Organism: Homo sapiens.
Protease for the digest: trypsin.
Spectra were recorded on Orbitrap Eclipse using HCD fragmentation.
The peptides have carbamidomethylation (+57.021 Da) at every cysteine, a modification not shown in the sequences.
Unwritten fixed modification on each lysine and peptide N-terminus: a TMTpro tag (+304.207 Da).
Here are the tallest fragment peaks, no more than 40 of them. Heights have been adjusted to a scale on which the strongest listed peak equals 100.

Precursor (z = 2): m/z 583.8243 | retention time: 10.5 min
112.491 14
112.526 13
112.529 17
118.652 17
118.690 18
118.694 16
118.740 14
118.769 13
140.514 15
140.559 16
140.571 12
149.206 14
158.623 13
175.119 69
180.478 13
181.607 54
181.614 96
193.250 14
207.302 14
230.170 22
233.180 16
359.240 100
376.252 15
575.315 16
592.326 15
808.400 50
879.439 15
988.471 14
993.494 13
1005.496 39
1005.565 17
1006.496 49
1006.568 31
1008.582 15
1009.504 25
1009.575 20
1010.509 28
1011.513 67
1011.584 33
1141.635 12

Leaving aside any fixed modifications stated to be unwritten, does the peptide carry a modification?
No, none.

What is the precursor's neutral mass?
The value is 1165.634 Da, the product of (m/z − 1.00728) and 2.

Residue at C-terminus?
It is arginine (R).

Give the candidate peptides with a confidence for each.
ASETDALR, 0.90

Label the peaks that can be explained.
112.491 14 unassigned
112.526 13 unassigned
112.529 17 unassigned
118.652 17 unassigned
118.690 18 unassigned
118.694 16 unassigned
118.740 14 unassigned
118.769 13 unassigned
140.514 15 unassigned
140.559 16 unassigned
140.571 12 unassigned
149.206 14 unassigned
158.623 13 unassigned
175.119 69 y1+
180.478 13 unassigned
181.607 54 unassigned
181.614 96 unassigned
193.250 14 unassigned
207.302 14 unassigned
230.170 22 unassigned
233.180 16 unassigned
359.240 100 y3+
376.252 15 b1+
575.315 16 y5+
592.326 15 b3+
808.400 50 b5+
879.439 15 b6+
988.471 14 unassigned
993.494 13 unassigned
1005.496 39 unassigned
1005.565 17 unassigned
1006.496 49 unassigned
1006.568 31 unassigned
1008.582 15 unassigned
1009.504 25 unassigned
1009.575 20 unassigned
1010.509 28 unassigned
1011.513 67 unassigned
1011.584 33 unassigned
1141.635 12 unassigned

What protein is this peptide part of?
Eukaryotic translation initiation factor 4 gamma 3 (EIF4G3, O43432), residues 1085 to 1092.

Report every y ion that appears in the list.
y1, y3 and y5.